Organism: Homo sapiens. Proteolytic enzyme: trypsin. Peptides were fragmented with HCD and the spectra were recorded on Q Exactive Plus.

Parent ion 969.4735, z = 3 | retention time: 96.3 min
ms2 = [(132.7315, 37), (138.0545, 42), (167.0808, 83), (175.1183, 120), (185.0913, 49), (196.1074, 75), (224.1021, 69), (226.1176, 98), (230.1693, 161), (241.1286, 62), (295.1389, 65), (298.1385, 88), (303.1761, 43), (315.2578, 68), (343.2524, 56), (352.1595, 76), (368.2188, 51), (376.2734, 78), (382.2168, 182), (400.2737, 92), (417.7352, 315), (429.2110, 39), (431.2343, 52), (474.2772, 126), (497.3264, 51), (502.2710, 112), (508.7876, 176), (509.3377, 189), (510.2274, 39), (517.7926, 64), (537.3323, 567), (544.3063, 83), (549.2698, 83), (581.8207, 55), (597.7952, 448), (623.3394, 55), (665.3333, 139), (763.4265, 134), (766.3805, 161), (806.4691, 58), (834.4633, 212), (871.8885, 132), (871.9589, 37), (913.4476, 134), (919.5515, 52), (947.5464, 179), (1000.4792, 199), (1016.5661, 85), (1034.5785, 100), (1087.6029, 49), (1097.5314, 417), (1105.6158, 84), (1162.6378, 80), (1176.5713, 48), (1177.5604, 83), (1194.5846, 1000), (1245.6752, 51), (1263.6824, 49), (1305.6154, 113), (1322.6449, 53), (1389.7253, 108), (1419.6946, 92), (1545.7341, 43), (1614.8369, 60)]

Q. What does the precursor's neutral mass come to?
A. A neutral mass of 2905.399 Da follows from (m/z − 1.00728) × 3.

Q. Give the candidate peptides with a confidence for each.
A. (tmt)-LGHPEALSAGTGS(ph)PQPPSFTYAQQR
Reliability: fairly high
Other candidates: (tmt)-LGHPEALSAGT(ph)GSPQPPSFTYAQQR, very low
The fragments leave the site open.

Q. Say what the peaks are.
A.
167.08 int. PS-H2O
175.12 y1
185.09 int. PS
226.12 int. PQ
230.17 whole tag
298.14 int. PEA
303.18 y2
315.26 a1
343.25 b1
382.22 b5++
400.27 b2
417.74 b6++
429.21 int. PPSF
431.23 y3
474.28 b7++
502.27 y4
508.79 b8-H2O++
509.34 a3
517.79 b8++
537.33 b3
544.31 b9-H2O++
549.27 y9++
581.82 b10++
597.80 y10++
623.34 b11-H2O++
665.33 y5
763.43 b5
766.38 y6
806.47 a6
834.46 b6
913.45 y7
919.55 a7
947.55 b7
1000.48 y8
1016.57 b8-H2O
1034.58 b8
1087.60 b9-H2O
1097.53 y9
1105.62 b9
1162.64 b10
1176.57 y10-H2O
1177.56 y10-NH3
1194.58 y10
1245.68 b11-H2O
1263.68 b11
1305.62 y11-NH3
1322.64 y11
1389.73 b13-H3PO4
1419.69 y12
1545.73 y14-H3PO4
1614.84 b15-H3PO4

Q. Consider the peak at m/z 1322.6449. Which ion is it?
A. m/z 1322.6449, ion y11, the last 11 residues (QPPSFTYAQQR), charge 1+.